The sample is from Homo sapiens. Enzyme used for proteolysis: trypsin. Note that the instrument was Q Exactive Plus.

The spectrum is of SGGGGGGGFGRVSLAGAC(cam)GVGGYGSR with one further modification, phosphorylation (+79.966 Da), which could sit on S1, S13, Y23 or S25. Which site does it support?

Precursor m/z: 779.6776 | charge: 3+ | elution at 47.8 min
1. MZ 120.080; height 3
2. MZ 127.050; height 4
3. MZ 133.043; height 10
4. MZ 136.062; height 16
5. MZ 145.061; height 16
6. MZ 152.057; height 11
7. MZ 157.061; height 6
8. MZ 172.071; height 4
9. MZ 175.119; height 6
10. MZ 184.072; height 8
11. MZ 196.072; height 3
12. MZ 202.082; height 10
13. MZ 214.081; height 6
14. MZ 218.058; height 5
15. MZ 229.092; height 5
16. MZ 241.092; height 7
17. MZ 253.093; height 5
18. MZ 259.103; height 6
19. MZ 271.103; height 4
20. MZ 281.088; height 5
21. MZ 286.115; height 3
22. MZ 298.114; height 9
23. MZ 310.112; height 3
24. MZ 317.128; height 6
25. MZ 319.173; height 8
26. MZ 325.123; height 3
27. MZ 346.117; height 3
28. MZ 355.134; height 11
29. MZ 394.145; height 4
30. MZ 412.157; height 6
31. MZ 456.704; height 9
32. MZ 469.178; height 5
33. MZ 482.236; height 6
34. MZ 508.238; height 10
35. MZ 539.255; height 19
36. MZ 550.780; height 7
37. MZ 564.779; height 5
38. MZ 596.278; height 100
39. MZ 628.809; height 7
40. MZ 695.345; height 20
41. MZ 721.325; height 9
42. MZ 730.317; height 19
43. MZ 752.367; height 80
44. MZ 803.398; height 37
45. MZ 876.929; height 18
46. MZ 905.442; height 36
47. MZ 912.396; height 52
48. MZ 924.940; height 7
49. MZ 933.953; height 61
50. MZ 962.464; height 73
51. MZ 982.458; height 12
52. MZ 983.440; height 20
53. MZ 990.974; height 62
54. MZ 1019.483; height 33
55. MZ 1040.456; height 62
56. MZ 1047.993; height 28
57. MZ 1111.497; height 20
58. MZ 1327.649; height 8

So it is S13: SGGGGGGGFGRVS(ph)LAGAC(cam)GVGGYGSR. y6 at 596.278, y8 at 752.367 and y11 at 1040.456 can be matched with the modification on S13, but not with it on Y23. Placement on S13 fits b2 at 145.061, b3 at 202.082 and b4 at 259.103; placement on S1 does not. The ion evidence from y6 at 596.278, y8 at 752.367 and y11 at 1040.456 matches a modified S13 and not a modification on S25.

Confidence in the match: near certain, 99%
Fragment ions:
* 596.278 = y6
* 752.367 = y8
* 962.464 = y21-H3PO4 2+
* 1040.456 = y11
* 990.974 = y22-H3PO4 2+
* 933.953 = y20-H3PO4 2+
* 912.396 = y9
* 803.398 = y17-H3PO4 2+
* 905.442 = y19-H3PO4 2+
* 1019.483 = y23-H3PO4 2+
* 1047.993 = y24-H3PO4 2+
* 983.440 = y10
* 1111.497 = y12
* 695.345 = y7
* 539.255 = y5
* 876.929 = y18-H3PO4 2+
* 145.061 = b2
* 355.134 = b6-H2O
* 202.082 = b3
* 508.238 = b13-H3PO4 2+
* 133.043 = imm C(cam)
* 298.114 = b5-H2O
* 456.704 = y9 2+
* 1327.649 = b17-H3PO4
* 184.072 = b3-H2O
* 319.173 = y3
* 628.809 = b16-H3PO4 2+
* 241.092 = b4-H2O
* 259.103 = b4
* 317.128 = int(C(cam)GV)
* 482.236 = y4
* 175.119 = y1
* 412.157 = b7-H2O
* 469.178 = b8-H2O
* 229.092 = int(GGGG)
* 218.058 = int(C(cam)G)
* 281.088 = int(S(ph)L)
* 253.093 = int(S(ph)L-CO)
* 564.779 = b14-H3PO4 2+
* 127.050 = b2-H2O
* 172.071 = int(GGG)
* 346.117 = int(GAC(cam)G)
* 120.080 = imm F